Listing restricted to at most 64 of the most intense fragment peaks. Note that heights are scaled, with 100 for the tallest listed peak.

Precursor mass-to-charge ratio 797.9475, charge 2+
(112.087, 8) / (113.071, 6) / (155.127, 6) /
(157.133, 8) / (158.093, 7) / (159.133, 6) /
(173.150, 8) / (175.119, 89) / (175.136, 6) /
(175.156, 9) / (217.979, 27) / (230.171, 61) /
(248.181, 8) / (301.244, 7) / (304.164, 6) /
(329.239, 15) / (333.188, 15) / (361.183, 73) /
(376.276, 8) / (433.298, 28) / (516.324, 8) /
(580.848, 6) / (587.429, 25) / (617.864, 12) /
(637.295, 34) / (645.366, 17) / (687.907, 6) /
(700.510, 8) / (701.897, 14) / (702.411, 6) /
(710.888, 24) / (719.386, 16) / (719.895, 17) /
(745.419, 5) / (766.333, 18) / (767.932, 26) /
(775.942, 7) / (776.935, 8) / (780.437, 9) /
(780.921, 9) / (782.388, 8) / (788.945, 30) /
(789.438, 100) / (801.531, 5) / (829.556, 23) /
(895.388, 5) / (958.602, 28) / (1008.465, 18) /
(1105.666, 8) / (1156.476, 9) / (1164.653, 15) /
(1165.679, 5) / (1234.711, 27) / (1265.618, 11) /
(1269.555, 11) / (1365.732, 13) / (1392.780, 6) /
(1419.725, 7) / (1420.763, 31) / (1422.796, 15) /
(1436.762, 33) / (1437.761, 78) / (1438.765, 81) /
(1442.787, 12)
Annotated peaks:
175.119  y1 +R
304.164  y2 +E
361.183  y3 +G
637.295  y5 +FE
766.333  y6 +E
895.388  y7 +E
1008.465  y8 +L
587.429  b1 +[TMT6plex]-K[TMT6plex]
700.510  b2 +L
829.556  b3 +E
958.602  b4 +E
1105.666  b5 +F
1234.711  b6 +E
617.864  b6 2+
1420.763  b8 +GE
710.888  b8 2+
158.093  y1-NH3
1392.780  a8
788.945  prec-H2O 2+
789.438  prec-NH3 2+
112.087  imm. R-NH3
230.171  tag ion
Possible identities:
#1 [TMT6plex]-K[TMT6plex]LEEFEGER: 99%
Mods: a TMT 6/10/11-plex tag on the N-terminus and a TMT 6/10/11-plex tag on K1 | Mass error: +2.3 ppm | Explained intensity: 51% | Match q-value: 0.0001 | Organism: Rattus norvegicus

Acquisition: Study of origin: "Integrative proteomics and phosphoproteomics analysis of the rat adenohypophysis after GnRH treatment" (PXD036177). The sample is from Rattus norvegicus. Recorded for this sample: material: adenohypophysis; multiplexed conditions: negative control and GnRH (gonadorelin) treated. Protein cleavage by trypsin. Spectra were acquired by HCD fragmentation; the instrument was Q Exactive HF.